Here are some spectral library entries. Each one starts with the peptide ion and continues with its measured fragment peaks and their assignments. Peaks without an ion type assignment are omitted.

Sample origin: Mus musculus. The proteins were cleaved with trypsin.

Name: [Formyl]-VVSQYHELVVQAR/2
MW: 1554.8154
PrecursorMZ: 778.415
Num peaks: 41
101.07 19 imm(Q)
102.06 6 imm(E)
110.07 44 imm(H)
136.08 97 imm(Y)
158.09 7 y1-NH3
175.12 42 y1
199.14 9 a2
216.10 30 int SQ
227.14 55 b2
246.16 8 y2
267.11 9 int HE
296.16 26 b3-H2O
301.13 7 int YH
314.17 25 b3
361.15 6 int SQY-H2O
374.21 18 y3
379.16 6 int SQY
424.22 14 b4-H2O
442.23 20 b4
473.28 32 y4
476.27 38 y8^2+
557.80 23 y9^2+
572.35 29 y5
605.29 13 b5
612.83 9 y10-H2O^2+
613.32 10 y10-NH3^2+
665.35 37 y11^2+
685.44 52 y6
714.89 6 y12^2+
742.35 17 b6
769.41 24 precursor-H2O^2+
814.48 83 y7
843.40 6 a7
871.39 27 b7
951.54 100 y8
984.48 17 b8
1083.55 14 b9
1114.60 60 y9
1225.63 8 y10-NH3
1242.66 14 y10
1329.69 19 y11
ID confidence: highly likely, 85%

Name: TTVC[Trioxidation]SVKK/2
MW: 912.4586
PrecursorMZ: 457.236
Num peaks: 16
129.10 89 y1-H2O
130.09 69 y1-NH3
147.11 33 y1
175.11 47 a2
185.09 30 b2-H2O
203.10 38 b2
257.20 9 y2-H2O
275.21 47 y2
284.16 8 b3-H2O
356.19 5 y6^2+
374.27 20 y3
461.31 27 y4
522.19 4 b5-H2O
612.30 100 y5
711.37 84 y6
812.42 12 y7
ID confidence: highly likely, 90%

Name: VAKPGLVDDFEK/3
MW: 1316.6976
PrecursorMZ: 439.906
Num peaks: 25
102.06 14 imm(E)
120.08 51 imm(F)
129.10 100 y1-H2O
130.09 17 y1-NH3
143.12 23 a2
147.11 23 y1
171.11 8 b2
258.14 9 y2-H2O
268.17 10 int PGL
367.23 4 int PGLV
378.13 6 int DDF
396.26 7 b4
423.22 10 y3
510.26 32 y9^2+
538.25 12 y4
566.37 17 b6
574.30 7 y10^2+
597.29 6 int PGLVDD
609.82 5 y11^2+
653.28 31 y5
752.35 12 y6
865.43 4 y7
922.45 12 y8
1001.49 3 y9-H2O
1019.50 37 y9
ID confidence: almost certain, 99%